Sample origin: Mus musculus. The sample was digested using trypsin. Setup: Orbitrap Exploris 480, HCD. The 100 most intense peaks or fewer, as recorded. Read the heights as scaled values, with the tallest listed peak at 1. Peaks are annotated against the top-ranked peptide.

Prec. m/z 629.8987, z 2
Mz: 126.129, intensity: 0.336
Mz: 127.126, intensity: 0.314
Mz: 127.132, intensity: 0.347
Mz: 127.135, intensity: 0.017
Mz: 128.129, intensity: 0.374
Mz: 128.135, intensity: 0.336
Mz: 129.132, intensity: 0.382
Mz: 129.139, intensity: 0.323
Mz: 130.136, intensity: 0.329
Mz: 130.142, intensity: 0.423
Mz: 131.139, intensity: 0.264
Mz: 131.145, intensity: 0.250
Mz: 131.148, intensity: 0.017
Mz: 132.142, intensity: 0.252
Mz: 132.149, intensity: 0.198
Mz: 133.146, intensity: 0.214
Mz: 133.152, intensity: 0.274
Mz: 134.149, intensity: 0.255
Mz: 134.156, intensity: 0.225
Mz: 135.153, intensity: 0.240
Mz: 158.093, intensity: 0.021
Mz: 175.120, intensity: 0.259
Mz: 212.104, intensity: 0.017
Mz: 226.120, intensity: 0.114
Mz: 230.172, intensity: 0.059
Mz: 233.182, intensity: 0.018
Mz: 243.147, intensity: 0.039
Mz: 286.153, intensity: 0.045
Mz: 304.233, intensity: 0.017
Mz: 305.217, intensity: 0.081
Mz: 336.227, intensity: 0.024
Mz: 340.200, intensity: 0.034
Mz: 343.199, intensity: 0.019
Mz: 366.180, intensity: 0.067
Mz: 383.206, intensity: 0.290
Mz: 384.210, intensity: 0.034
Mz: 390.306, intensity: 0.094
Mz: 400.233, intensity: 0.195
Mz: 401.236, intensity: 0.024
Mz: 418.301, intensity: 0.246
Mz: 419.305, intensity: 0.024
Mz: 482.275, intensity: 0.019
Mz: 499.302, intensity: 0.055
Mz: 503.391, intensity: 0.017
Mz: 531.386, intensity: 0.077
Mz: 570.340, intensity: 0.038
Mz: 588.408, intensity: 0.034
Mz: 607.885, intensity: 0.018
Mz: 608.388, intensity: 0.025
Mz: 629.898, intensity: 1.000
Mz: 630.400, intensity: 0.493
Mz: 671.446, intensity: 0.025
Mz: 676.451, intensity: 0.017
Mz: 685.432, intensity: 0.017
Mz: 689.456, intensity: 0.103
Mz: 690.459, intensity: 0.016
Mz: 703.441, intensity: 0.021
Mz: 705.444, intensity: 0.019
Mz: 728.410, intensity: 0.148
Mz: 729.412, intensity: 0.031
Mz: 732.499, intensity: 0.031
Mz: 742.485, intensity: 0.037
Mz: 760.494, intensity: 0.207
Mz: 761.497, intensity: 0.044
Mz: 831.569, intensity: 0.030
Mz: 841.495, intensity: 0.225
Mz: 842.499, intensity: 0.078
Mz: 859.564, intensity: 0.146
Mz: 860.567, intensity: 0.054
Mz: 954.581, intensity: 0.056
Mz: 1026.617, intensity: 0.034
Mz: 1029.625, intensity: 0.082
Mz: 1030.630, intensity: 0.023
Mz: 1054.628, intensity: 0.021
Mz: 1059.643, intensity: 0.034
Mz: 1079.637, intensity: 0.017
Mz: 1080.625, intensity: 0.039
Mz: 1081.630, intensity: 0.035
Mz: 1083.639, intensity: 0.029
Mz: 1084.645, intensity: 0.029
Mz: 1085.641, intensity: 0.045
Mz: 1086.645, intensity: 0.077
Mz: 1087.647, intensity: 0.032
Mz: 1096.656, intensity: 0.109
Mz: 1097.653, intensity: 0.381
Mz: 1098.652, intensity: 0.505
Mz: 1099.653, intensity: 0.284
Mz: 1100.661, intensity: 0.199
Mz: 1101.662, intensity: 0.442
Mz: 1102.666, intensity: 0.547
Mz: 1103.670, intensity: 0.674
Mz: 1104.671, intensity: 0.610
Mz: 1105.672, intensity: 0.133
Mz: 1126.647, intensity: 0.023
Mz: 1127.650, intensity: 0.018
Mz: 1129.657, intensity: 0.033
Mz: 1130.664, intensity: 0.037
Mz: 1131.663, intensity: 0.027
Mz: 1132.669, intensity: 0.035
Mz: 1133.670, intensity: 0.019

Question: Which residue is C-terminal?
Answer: Arginine, written R.

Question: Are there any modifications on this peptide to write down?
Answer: Yes, the peptide carries a TMTpro tag on the N-terminus.

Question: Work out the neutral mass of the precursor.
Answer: 1257.783 Da = 2 × (m/z − 1.00728).

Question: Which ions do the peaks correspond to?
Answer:
- 126.129: reporter ion
- 127.126: reporter ion
- 127.132: reporter ion
- 127.135: reporter ion
- 128.129: reporter ion
- 128.135: reporter ion
- 129.132: reporter ion
- 129.139: reporter ion
- 130.136: reporter ion
- 130.142: reporter ion
- 131.139: reporter ion
- 131.145: reporter ion
- 131.148: reporter ion
- 132.142: reporter ion
- 132.149: reporter ion
- 133.146: reporter ion
- 133.152: reporter ion
- 134.149: reporter ion
- 134.156: reporter ion
- 135.153: reporter ion
- 158.093: y(1)-NH3
- 175.120: y(1)
- 286.153: y(2)-NH3
- 305.217: cleaved tag
- 343.199: int(IGTA)
- 383.206: y(3)-NH3
- 384.210: y(3)-NH3 13C
- 390.306: a(1)
- 400.233: y(3)
- 401.236: y(3) 13C
- 418.301: b(1)
- 419.305: b(1) 13C
- 482.275: y(4)-NH3
- 499.302: y(4)
- 503.391: a(2)
- 531.386: b(2)
- 570.340: y(5)
- 588.408: b(3)
- 629.898: p^2
- 630.400: p^2 13C
- 671.446: b(4)-H2O
- 689.456: b(4)
- 690.459: b(4) 13C
- 728.410: y(7)
- 729.412: y(7) 13C
- 732.499: a(5)
- 742.485: b(5)-H2O
- 760.494: b(5)
- 761.497: b(5) 13C
- 831.569: a(6)
- 841.495: y(8)
- 842.499: y(8) 13C
- 859.564: b(6)
- 860.567: b(6) 13C

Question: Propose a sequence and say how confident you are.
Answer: [TMTpro]-LIGTAVPQR [almost certain, 99%]

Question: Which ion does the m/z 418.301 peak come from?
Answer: m/z 418.301: b(1), the first residue (L), charge 1+.

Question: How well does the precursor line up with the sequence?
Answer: The m/z calculates to 629.8938, so the error is +7.8 ppm.